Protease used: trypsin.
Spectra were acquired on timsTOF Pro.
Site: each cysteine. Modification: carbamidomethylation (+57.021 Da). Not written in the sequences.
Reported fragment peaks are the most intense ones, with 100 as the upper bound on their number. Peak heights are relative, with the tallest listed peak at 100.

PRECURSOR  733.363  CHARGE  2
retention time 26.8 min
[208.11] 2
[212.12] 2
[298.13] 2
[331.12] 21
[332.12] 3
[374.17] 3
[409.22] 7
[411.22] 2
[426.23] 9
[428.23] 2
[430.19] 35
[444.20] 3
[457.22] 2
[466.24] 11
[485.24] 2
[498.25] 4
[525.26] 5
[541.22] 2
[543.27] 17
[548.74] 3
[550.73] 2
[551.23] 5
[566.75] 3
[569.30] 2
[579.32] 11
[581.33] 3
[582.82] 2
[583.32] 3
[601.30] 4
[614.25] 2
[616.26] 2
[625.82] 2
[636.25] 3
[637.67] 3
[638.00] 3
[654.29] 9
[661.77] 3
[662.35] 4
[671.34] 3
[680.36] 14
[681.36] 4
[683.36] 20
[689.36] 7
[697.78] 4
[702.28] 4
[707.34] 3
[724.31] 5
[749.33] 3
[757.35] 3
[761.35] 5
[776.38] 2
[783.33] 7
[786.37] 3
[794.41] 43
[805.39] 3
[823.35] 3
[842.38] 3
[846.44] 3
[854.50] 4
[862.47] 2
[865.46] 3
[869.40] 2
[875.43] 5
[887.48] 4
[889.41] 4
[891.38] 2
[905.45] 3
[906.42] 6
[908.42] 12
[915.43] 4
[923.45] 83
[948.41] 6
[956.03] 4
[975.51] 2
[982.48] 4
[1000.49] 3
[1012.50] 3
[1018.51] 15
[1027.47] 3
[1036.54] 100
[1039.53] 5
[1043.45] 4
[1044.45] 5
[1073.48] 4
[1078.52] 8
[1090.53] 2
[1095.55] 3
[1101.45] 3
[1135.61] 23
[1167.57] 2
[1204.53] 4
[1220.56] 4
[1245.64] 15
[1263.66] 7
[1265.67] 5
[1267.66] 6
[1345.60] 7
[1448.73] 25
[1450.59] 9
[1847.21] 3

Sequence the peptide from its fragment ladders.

The precursor, m/z 733.363 with charge state 2+, has neutral mass 1464.711 Da.

y series, C-terminal residue first, counted from water plus a proton (19.018):
y ion 409.22: +390.20 = a gap (residues unknown)
y ion 466.24: +57.02 = G
y ion 579.32: +113.08 = L/I
y ion 680.36: +101.04 = T
y ion 794.41: +114.05 = N
y ion 923.45: +129.04 = E
y ion 1036.54: +113.09 = L/I
y ion 1135.61: +99.07 = V
y ion 1263.66: +128.05 = Q
The whole peptide (MH+) lies 202.06 above the last y ion, matching a gap that could be A + M, or D + S

b ladder as read from the N-terminus, with a proton (1.007) as the base:
b ion 331.12: +330.11 = a gap (residues unknown)
b ion 430.19: +99.07 = V
b ion 543.27: +113.08 = L/I
b ion 786.37: +243.10 = a gap that could be D + Q, or E + N, or G + W
b ion 1000.49: +214.12 = a gap that could be L/I + T
b ion 1220.56: +220.07 = a gap that could be G + Y
How far from the last b ion to MH+ minus water? 227.15 = a gap that could be A + R, or K + V

b 1220.56 plus y 409.22 differs from the neutral mass plus two protons by 163.05 = Y

Result: <gap 202.06>QVLENTLGY<gap 227.15>, incomplete where a mass is shown. L = Leu or Ile.

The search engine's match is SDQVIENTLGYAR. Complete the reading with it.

SD weighs 202.059, for the gap of 202.06.
AR weighs 227.138, for the gap of 227.15.
The whole peptide comes to 1464.721 Da, against 1464.711 measured.

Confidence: high, 99%
Fragment matches: 1036.54: y9, 923.45: y8, 794.41: y7, 430.19: b4, 1135.61: y10, 331.12: b3, 543.27: b5, 1018.51: y9-18, 1245.64: y11-18, 680.36: y6, 466.24: y4, 579.32: y5, 409.22: y3, 1263.66: y11, 906.42: y8-17, 525.26: b5-18, 982.48: b9-18, 662.35: y6-18, 1220.56: b11, 786.37: b7, 1000.49: b9, 905.45: y8-18, 869.40: b8-18